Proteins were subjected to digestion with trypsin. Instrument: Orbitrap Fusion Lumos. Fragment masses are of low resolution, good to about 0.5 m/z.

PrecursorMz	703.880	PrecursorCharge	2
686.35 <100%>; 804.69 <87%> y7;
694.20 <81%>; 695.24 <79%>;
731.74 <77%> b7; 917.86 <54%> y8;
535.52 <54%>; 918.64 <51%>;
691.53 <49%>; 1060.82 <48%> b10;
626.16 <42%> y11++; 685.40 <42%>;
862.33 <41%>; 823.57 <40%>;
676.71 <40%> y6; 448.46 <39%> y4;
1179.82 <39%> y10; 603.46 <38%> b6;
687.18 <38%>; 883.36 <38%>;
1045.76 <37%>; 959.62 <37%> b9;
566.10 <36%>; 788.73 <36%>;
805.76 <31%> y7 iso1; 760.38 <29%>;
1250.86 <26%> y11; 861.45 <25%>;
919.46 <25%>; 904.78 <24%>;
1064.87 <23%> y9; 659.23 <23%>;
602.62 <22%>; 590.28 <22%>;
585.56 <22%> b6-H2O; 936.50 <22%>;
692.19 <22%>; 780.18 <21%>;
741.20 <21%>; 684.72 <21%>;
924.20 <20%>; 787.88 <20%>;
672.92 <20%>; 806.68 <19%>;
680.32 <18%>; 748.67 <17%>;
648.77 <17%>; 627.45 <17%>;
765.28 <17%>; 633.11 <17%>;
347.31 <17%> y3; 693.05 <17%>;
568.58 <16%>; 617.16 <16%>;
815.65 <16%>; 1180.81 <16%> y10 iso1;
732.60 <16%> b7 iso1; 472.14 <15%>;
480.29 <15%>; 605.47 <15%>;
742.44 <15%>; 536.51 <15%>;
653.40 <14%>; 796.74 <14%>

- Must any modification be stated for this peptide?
  The answer is no.

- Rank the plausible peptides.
  GVADFLQEVTSLK
Confidence: 99%
Other candidates: n/a

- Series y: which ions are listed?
  y3, y4, y6, y7, y8, y9, y10 and y11.